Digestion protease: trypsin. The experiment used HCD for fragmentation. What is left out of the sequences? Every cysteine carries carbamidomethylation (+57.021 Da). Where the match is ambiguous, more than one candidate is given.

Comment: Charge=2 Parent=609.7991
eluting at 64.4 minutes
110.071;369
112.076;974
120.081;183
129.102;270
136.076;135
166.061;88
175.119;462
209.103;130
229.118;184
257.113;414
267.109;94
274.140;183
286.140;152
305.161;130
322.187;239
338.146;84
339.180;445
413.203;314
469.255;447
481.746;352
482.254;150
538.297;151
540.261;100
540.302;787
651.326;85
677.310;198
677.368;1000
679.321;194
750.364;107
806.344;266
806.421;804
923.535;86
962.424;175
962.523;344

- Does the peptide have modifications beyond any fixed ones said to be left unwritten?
  Yes, it is modified: acetylation on the N-terminus.

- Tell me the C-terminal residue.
  Arginine, symbol R.

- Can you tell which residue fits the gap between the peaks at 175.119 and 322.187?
  The separation is 147.068, consistent with phenylalanine (F) at residue mass 147.068.

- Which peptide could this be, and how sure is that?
  (ac)-DVREHAFFR - probable

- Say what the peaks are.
  y1 = 175.119, y3 = 469.255, y5^2 = 339.180, b2 = 257.113, immonium H = 110.071, y7^2 = 481.746, y2 = 322.187, b5 = 679.321, a2 = 229.118, immonium F = 120.081, internal HA = 209.103, y2-NH3 = 305.161, internal EH = 267.109, a5 = 651.326, internal EHA = 338.146

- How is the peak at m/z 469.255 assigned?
  The annotation at m/z 469.255 is y3, which stands for the last 3 residues (FFR), charge 1+.

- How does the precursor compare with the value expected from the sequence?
  The theoretical m/z is 609.8044, which gives an error of -8.6 ppm.